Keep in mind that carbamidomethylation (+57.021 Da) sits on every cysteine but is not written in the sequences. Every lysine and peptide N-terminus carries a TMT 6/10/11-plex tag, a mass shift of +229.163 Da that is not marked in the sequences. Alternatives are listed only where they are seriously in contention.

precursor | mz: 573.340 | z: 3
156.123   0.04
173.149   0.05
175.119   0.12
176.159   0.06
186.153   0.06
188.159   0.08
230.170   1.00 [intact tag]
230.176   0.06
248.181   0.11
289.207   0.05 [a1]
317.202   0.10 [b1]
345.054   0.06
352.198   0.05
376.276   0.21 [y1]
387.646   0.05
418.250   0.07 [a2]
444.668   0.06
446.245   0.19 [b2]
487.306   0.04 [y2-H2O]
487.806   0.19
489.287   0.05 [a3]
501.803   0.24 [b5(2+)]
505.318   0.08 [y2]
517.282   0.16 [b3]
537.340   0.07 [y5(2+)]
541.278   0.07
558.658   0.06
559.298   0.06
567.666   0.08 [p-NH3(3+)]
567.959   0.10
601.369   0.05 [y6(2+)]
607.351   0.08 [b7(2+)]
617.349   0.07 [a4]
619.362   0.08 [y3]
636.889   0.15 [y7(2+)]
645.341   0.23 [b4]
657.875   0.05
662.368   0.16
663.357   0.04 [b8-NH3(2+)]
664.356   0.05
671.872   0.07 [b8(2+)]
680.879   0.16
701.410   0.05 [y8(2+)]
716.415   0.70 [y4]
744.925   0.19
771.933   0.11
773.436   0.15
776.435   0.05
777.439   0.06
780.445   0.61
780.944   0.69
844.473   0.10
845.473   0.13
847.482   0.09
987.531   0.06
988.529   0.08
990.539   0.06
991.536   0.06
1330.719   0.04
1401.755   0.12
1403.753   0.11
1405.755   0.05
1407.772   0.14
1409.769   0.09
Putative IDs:
- SEAQKPNEK: secure
Explained intensity: 45%; From protein: Hypoxia up-regulated protein 1 (Hyou1, Q63617); Residues: 661-669; Residues the ladder does not order: none

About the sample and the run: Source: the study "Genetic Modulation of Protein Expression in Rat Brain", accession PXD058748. This sample is of Rattus norvegicus origin. Experimental condition: material: whole brain. Proteolysis: trypsin. Mass spectrometer Orbitrap Fusion, fragmentation HCD.